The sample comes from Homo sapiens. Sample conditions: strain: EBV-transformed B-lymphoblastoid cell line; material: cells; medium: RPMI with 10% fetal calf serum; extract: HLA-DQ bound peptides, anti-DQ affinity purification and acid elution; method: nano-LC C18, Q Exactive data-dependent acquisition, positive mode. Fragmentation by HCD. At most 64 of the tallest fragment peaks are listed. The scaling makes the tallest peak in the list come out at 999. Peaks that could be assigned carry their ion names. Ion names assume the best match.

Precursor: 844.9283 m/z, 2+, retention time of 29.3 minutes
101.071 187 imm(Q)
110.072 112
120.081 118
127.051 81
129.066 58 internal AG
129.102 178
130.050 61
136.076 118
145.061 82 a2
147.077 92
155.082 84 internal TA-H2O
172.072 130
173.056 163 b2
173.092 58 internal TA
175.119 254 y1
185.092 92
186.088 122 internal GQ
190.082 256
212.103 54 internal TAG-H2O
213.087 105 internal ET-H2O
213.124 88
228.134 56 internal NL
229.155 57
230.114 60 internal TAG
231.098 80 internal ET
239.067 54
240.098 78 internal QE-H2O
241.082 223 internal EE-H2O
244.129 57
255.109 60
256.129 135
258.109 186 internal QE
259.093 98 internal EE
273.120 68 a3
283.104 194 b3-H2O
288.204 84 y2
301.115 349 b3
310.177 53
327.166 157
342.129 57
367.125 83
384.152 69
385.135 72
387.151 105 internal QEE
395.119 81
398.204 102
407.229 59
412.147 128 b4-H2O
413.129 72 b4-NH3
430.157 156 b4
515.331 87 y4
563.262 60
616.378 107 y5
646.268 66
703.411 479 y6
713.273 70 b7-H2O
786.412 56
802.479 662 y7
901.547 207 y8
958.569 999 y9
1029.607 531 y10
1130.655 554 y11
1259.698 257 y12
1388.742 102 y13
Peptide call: N(+0.98)GQEETAGVVSTNLIR [0.90] or NGQ(+0.98)EETAGVVSTNLIR [0.10]
Modified residues: deamidation on N1; Share of listed intensity explained: 73%; Neutral mass: 1687.842 Da; Residues the ladder does not order: N1-G2, N13-L14